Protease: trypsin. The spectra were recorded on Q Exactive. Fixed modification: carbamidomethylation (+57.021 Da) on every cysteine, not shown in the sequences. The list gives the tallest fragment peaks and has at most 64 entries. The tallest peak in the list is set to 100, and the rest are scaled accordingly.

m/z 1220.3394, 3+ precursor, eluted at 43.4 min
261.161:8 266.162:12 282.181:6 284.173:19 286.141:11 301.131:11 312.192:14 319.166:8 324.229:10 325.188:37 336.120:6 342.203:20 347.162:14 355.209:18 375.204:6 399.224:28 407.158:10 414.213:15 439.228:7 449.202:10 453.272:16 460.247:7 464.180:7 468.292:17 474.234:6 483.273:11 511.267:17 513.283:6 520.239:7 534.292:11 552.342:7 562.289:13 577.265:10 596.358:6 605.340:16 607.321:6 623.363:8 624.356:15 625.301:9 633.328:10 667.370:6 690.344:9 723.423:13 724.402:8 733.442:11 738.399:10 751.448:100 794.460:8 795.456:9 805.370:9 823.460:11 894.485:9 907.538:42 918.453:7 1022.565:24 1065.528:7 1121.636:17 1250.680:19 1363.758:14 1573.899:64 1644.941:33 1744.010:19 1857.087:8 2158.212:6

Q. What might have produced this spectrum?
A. DLLGYAGDIFLNPINWLVAPIIEVDGVPSVIAHK [high, 99%]

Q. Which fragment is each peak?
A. int(IF) (261.16); y2-H2O (266.16); int(API) (282.18); y2 (284.17); int(GDI) (286.14); int(NW) (301.13); int(PII) (324.23); int(LNP) (325.19); b3 (342.20); y3 (355.21); int(FLN) (375.20); b4 (399.22); int(YAGD) (407.16); int(INW) (414.21); int(NPIN) (439.23); int(PIIE) (453.27); y4 (468.29); int(PINW) (511.27); int(NWLV) (513.28); a5 (534.29); int(PIIEV) (552.34); b5 (562.29); int(PSVIAH) (605.34); int(PINWL) (624.36); b6 (633.33); int(PIIEVD) (667.37); b7 (690.34); int(PINWLV) (723.42); y7-H2O (733.44); y7 (751.45); b8 (805.37); y9 (907.54); b9 (918.45); y10 (1022.57); b10 (1065.53); y11 (1121.64); y12 (1250.68); y13 (1363.76); y15 (1573.90); y16 (1644.94); y17 (1744.01); y18 (1857.09)

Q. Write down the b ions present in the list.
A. b3, b4, b5, b6, b7, b8, b9 and b10.